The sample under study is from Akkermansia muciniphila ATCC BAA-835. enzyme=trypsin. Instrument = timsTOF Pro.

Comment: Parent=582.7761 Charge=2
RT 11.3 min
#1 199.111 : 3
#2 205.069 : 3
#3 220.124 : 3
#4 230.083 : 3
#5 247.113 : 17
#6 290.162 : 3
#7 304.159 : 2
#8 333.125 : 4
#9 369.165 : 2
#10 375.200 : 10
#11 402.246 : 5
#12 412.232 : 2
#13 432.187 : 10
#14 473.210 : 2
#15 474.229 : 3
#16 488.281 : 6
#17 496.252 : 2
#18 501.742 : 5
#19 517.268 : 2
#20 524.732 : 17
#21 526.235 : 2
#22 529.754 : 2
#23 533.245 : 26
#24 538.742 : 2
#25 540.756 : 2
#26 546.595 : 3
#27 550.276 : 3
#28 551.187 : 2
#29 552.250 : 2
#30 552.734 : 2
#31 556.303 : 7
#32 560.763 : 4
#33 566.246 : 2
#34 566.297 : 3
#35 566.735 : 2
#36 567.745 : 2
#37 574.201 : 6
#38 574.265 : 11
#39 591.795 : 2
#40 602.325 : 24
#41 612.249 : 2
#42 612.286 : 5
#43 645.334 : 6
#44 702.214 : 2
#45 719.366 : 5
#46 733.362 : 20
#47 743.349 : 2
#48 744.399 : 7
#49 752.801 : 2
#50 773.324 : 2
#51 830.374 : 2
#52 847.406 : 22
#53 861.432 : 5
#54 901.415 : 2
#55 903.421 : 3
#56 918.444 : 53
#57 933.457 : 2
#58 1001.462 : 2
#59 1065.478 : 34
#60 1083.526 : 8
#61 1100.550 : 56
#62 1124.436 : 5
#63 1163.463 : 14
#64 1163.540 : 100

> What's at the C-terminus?
Arginine (R).

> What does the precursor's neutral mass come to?
Taking the proton mass 1.00728 off the m/z and then multiplying by 2 gives 1163.538 Da.

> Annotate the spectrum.
* 304.159 = y(2) +ER
* 375.200 = y(3) +A
* 488.281 = y(4) +I
* 602.325 = y(5) +N
* 733.362 = y(6) +M
* 847.406 = y(7) +N
* 918.444 = y(8) +A
* 1065.478 = y(9) +M(+15.99)
* 533.245 = y(9)^2
* 247.113 = b(2) +VM(+15.99)
* 432.187 = b(4) +AN
* 830.374 = y(7)-17
* 901.415 = y(8)-17
* 524.732 = y(9)-17^2
* 773.324 = b(7)-17
* 574.265 = parent-17^2

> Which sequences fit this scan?
VM(+15.99)ANMNIAER, probability 99%